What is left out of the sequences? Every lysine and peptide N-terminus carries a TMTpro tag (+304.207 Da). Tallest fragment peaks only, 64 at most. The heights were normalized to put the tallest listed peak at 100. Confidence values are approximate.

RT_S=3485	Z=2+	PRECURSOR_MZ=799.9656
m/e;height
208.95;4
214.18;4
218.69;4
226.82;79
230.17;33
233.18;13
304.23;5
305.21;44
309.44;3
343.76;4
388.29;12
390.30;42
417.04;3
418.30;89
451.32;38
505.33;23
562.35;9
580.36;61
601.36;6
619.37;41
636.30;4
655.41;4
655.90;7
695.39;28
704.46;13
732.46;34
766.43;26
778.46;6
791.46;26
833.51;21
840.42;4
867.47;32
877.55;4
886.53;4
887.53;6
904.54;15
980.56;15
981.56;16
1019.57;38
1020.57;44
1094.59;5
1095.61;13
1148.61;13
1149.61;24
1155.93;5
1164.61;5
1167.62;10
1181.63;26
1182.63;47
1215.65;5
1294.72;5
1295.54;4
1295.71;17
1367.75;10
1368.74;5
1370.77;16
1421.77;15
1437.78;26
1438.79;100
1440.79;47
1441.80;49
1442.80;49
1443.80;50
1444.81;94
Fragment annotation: 451.32 = y1, 580.36 = y2, 695.39 = y3, 766.43 = y4, 867.47 = y5, 980.56 = y6, 1094.59 = y7, 1181.63 = y8, 418.30 = b1, 505.33 = b2, 619.37 = b3, 732.46 = b4, 833.51 = b5, 904.54 = b6, 1019.57 = b7, 1148.61 = b8, 562.35 = y2-H2O, 1164.61 = y8-NH3, 601.36 = b3-H2O, 886.53 = b6-H2O, 390.30 = a1, 704.46 = a4, 791.46 = prec-NH3^2, 305.21 = intact tag, 981.56 = y6 M+1, 1020.57 = b7 M+1
Putative peptide: ISNLTADEK
Estimated confidence: almost certain, 99%
Modifications: only the fixed ones | Chemical formula: C57[13C]14H121N13[15N]4O23 | Calculated mass: 1597.9172 Da | Intensity explained: 47% | Bonds covered: 8 of 8 | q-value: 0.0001 | Order not shown by the fragments: none

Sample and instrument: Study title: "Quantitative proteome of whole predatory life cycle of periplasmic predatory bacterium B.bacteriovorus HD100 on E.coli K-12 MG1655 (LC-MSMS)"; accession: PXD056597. Sample: Bdellovibrio bacteriovorus HD100. The sample: strain: HD100 and K-12 MG1655; material: cell pellet; genotype: wild type; medium: Ca/HEPES buffer. Protease: trypsin. Measured on Orbitrap Fusion Lumos.